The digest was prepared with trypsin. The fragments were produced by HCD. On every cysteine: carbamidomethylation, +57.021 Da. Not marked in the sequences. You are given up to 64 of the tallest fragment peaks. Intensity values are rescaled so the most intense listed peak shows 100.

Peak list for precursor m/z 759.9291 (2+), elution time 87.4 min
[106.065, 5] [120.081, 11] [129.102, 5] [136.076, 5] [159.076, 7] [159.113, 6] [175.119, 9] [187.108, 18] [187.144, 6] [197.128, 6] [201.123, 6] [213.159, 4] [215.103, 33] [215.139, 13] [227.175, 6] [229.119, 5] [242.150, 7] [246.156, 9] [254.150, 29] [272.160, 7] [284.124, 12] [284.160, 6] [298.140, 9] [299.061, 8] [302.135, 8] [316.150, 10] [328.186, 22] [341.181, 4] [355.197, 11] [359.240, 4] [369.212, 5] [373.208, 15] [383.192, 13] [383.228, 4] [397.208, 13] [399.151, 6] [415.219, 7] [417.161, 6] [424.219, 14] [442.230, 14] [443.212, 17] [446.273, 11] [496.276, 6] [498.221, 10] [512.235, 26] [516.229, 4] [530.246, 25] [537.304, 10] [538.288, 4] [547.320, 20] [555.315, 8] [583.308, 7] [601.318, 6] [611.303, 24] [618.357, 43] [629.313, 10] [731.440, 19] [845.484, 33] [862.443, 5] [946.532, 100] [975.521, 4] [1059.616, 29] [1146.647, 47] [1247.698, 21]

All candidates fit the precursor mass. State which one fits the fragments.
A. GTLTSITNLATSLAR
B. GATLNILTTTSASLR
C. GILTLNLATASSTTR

(A)
The b and y ions that match come to 15 for A, 2 for B and 1 for C.

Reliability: near certain
Peaks accounted for:
mz,ion
175.119,y(1)
246.156,y(2)
359.240,y(3)
446.273,y(4)
547.320,y(5)
618.357,y(6)
731.440,y(7)
845.484,y(8)
946.532,y(9)
1059.616,y(10)
1146.647,y(11)
1247.698,y(12)
159.076,b(2)
272.160,b(3)
373.208,b(4)
254.150,b(3)-H2O
355.197,b(4)-H2O
442.230,b(5)-H2O
555.315,b(6)-H2O
187.144,int(TL-CO)
197.128,int(TL-H2O)
201.123,int(SI)
215.139,int(TL)